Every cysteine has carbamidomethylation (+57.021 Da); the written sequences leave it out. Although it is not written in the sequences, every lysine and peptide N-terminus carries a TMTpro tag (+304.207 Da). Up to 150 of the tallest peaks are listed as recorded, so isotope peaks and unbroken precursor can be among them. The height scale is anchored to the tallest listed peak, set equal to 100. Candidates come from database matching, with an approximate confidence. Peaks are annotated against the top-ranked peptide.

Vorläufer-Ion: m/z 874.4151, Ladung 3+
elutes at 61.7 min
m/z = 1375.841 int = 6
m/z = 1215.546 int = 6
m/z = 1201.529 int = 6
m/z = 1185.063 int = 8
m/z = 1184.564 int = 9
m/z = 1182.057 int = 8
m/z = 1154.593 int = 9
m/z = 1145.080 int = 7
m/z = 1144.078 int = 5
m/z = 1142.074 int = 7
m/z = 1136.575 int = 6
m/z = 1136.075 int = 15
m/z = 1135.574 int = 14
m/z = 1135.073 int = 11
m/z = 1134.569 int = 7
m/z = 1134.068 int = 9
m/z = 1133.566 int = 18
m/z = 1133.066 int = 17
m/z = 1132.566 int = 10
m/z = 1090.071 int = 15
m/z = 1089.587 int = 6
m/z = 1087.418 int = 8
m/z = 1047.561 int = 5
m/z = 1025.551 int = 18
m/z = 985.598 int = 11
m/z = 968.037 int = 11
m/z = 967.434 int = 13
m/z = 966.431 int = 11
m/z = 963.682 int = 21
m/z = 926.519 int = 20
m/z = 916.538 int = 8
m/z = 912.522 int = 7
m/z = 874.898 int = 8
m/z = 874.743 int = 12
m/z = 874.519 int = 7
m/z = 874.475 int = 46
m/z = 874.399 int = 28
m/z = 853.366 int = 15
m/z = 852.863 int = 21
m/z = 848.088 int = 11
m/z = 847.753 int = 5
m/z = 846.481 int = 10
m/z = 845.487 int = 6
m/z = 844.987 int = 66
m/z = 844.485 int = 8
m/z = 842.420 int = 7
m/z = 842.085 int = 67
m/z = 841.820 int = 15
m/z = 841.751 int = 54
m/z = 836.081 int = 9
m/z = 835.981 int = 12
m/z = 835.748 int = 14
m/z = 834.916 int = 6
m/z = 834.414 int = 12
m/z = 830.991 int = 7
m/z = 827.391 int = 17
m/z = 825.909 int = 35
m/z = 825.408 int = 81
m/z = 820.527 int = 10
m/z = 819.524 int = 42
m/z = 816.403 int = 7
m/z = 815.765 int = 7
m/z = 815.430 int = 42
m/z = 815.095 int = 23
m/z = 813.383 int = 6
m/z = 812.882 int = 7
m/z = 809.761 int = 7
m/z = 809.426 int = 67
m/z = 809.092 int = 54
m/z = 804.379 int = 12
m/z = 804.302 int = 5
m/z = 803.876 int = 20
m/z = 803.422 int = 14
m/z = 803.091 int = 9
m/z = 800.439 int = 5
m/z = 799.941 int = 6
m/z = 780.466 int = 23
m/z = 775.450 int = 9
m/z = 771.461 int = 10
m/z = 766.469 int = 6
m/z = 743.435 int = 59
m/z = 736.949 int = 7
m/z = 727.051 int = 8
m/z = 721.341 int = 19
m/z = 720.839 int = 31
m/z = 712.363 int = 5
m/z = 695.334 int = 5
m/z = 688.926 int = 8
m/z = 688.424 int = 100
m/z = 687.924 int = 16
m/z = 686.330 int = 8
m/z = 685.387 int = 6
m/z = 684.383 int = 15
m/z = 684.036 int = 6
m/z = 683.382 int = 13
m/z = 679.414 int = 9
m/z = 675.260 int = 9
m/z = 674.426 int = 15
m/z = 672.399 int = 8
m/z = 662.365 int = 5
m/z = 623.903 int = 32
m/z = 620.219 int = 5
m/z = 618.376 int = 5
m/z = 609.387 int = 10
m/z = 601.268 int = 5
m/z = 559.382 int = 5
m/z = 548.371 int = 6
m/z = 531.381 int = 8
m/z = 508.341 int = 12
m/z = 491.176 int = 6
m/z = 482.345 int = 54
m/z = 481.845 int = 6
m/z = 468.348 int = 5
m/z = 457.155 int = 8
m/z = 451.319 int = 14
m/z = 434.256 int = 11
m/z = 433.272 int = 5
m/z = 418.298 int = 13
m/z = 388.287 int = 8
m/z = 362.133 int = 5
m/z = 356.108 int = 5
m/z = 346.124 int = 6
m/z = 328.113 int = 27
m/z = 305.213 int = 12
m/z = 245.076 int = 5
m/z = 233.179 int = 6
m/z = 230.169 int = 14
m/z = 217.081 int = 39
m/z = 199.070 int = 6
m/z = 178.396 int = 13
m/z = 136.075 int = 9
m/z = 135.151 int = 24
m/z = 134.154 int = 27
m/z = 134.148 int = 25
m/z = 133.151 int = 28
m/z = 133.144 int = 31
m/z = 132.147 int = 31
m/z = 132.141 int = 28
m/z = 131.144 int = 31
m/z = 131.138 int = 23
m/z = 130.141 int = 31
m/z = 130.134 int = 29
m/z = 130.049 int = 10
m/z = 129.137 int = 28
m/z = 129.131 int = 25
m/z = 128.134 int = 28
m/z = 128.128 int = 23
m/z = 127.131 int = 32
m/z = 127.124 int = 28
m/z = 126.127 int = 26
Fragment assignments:
- y1, 451.319
- y2, 508.341
- y3, 609.387
- y5, 819.524
- b1, 434.256
- b3, 712.363
- b4, 827.391
- b8, 1215.546
- b9 2+, 686.330
- y7-H3PO4, 985.598
- y9-NH3 2+, 695.334
- b10-H3PO4 2+, 720.839
- b12-H3PO4 2+, 852.863
- parent-H3PO4 3+, 841.751
- cleaved tag, 305.213
- tag reporter, 126.127
- tag reporter, 127.124
- tag reporter, 127.131
- tag reporter, 128.128
- tag reporter, 128.134
- tag reporter, 129.131
- tag reporter, 129.137
- tag reporter, 130.134
- tag reporter, 130.141
- tag reporter, 131.138
- tag reporter, 131.144
- tag reporter, 132.141
- tag reporter, 132.147
- tag reporter, 133.144
- tag reporter, 133.151
- tag reporter, 134.148
- tag reporter, 134.154
- tag reporter, 135.151
- b10-H3PO4 2+ M+1, 721.341
- y5 M+1, 820.527
- parent-H3PO4 3+ M+1, 842.085
- parent-H3PO4 3+ M+2, 842.420
- b12-H3PO4 2+ M+1, 853.366
Sequence: EFMDTTGERS[Phospho]PS[Phospho]PLTGK
Reliability: 98%
Calculated monoisotopic mass: 2620.2142 Da | Error: +3.5 ppm | Intensity explained: 35% | Bonds covered: 9 of 16 | Precursor neutral mass: 2620.223 Da

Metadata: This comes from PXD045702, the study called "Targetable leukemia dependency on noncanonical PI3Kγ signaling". Sample: Homo sapiens. Experimental condition: extract: phosphopeptide enrichment (Fe-NTA). The protease used was trypsin. The peptide ions were fragmented by HCD; the mass spectrometer was Orbitrap Fusion Lumos.